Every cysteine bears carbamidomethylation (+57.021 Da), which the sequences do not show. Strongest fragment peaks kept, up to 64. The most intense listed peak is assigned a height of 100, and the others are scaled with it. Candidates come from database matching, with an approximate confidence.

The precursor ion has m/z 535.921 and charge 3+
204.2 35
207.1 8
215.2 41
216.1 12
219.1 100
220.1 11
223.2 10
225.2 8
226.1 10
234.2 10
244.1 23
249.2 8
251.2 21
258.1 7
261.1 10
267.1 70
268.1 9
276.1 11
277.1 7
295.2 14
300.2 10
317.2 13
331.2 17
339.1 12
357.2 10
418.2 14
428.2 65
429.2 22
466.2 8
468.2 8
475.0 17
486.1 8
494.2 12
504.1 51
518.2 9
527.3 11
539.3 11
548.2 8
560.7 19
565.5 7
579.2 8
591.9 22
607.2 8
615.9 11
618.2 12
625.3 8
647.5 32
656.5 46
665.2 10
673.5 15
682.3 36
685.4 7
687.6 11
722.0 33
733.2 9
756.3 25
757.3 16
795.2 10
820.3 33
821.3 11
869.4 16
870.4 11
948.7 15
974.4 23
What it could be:
- YMESFKSDAETIGK, probability 99%
Molecular formula: C70H108N16O25S | Cleavages seen: 10 of 13 | Protein match: Petrobactin-binding protein YclQ (yclQ, P94421) | Precursor neutral mass: 1604.741 Da | Stretches of unproven order: S7-D8, A9-E10, G13-K14
Labelled peaks: {"204.2": "y2 +GK", "317.2": "y3 +I", "418.2": "y4 +T", "618.2": "y6 +AE", "820.3": "y8 +SD", "948.7": "y9 +K", "475.0": "y9^2+", "548.2": "y10^2+ +F", "591.9": "y11^2+ +S", "656.5": "y12^2+ +E", "722.0": "y13^2+ +M", "295.2": "b2 +YM", "428.2": "b7-18^2+", "267.1": "a2", "821.3": "y8 13C"}

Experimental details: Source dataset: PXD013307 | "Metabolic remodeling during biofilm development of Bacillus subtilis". Organism of origin: Bacillus subtilis subsp. subtilis NCIB 3610 = ATCC 6051 = DSM 10. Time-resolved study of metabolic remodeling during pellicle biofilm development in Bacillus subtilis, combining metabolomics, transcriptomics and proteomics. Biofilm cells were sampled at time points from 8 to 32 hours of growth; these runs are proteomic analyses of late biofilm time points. Recorded for this sample: strain: NCIB 3610; material: pellicle biofilm cells; time: 32 h. Digestion protease: trypsin. Note that fragmentation was by HCD. Expect fragment mass errors of up to 0.5 m/z.